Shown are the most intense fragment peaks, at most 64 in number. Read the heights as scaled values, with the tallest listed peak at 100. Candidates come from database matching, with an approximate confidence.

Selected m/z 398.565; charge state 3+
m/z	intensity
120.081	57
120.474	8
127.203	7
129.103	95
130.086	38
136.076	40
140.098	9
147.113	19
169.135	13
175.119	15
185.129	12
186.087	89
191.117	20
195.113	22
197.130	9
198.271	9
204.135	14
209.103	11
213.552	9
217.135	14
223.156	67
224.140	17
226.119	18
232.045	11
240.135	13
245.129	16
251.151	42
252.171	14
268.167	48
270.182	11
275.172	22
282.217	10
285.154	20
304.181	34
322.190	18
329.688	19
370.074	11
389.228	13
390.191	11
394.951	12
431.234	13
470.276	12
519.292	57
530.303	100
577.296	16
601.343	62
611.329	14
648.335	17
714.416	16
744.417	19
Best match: HIAKPQPFAGK
Match confidence: 99%
Modifications: none | Elemental formula: C56H88N16O13 | Monoisotopic mass: 1192.6717 Da | Matched intensity: 52% | Backbone bonds with an ion: 7 of 10 | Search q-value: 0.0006 | Protein's organism: Trichoplusia ni | Neutral mass: 1192.673 Da | Stretches of unproven order: H1-I2, P5-Q6, P7-F8
Peak annotations: 120.081 Imm-F; 129.103 y1-18; 130.086 y1-17; 147.113 y1; 185.129 IA internal; 204.135 y2; 217.135 b4-17^2; 223.156 a2; 226.119 PQ internal; 245.129 PF internal; 251.151 b2; 275.172 y3; 304.181 b3-18; 322.190 b3; 329.688 b6-17^2; 519.292 y5; 530.303 b5-17; 744.417 y7

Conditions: Species listed for the study: Spodoptera frugiperda and Trichoplusia ni. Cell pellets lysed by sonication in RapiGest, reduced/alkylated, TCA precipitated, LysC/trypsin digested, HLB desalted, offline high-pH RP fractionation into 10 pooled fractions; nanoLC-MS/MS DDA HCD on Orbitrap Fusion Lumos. Recorded for this sample: strain: High Five; material: cells; extract: tryptic peptides, high pH reversed-phase prefractionated; method: MaxQuant Andromeda peak list, HCD FTMS. The enzyme used for digestion was trypsin. Fragments with a clear isotope pattern were recalculated as singly charged ions.